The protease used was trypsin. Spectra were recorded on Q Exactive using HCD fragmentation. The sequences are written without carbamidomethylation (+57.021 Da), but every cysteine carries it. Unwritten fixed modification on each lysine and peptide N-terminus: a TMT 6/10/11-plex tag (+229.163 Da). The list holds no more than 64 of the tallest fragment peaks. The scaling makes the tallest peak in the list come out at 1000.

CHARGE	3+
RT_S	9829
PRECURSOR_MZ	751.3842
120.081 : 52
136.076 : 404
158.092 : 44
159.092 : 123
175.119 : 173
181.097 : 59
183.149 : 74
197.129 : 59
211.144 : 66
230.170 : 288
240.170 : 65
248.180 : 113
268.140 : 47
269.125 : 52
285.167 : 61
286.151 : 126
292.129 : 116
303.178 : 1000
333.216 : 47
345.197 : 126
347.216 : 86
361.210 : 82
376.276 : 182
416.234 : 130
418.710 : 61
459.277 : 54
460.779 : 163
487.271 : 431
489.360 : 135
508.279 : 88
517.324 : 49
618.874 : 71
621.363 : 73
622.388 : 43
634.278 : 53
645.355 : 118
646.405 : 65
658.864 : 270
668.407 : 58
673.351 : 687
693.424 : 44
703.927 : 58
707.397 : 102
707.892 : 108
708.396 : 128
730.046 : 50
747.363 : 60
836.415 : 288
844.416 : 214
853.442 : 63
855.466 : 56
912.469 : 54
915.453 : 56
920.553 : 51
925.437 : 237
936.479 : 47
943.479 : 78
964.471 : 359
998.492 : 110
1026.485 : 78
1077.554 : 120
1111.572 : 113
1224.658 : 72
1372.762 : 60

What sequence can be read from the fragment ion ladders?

Precursor m/z = 751.3842, charge = 3+, neutral mass = 2251.131 Da.

y fragments, read from the C-terminus, starting with one water and one proton (19.018):
y1 175.119: +156.101 = R
y2 303.178: +128.059 = Q
y(n) 634.278: +331.100 = a stretch that the mass alone does not identify
y(n) 747.363: +113.085 = L/I
y(n) 844.416: +97.053 = P
y(n) 915.453: +71.037 = A
From the final y ion to the full peptide (MH+): 1336.69 = a stretch that the mass alone does not identify

b series, read from the N-terminus, starting from a proton (1.007):
b1 345.197: +344.190 = D with the terminal +229.16
b2 416.234: +71.037 = A
b3 487.271: +71.037 = A
b4 673.351: +186.080 = W
b5 836.415: +163.064 = Y
b6 964.471: +128.056 = Q
b7 1077.554: +113.083 = L/I

Across the two ladders, b 1077.554 to the complement of y 915.453: 260.14 = a gap, perhaps F + L/I, or L/I + M(+15.99)

What the steps support is DAAWYQL[260.14]APL[331.100]QR; they leave the rest open. L = Leu or Ile.

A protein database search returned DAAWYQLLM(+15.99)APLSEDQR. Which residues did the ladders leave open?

Gap 260.14 -> LM(+15.99) (260.119)
Gap 331.100 -> SED (331.102)
Calculated mass 2251.115 Da; observed 2251.131 Da.

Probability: 90%
Marked peaks:
136.076 immonium Y
158.092 y1-NH3
159.092 immonium W
175.119 y1
183.149 int(PL-CO)
211.144 int(PL)
230.170 intact tag
285.167 y2-H2O
286.151 y2-NH3
292.129 int(YQ)
303.178 y2
345.197 b1
416.234 b2
459.277 a3
487.271 b3
634.278 y5
645.355 a4
673.351 b4
730.046 precursor-CH4SO³⁺
747.363 y6
836.415 b5
844.416 y7
915.453 y8
936.479 a6
964.471 b6
998.492 y9-CH4SO
1077.554 b7
1111.572 y10-CH4SO
1224.658 y11-CH4SO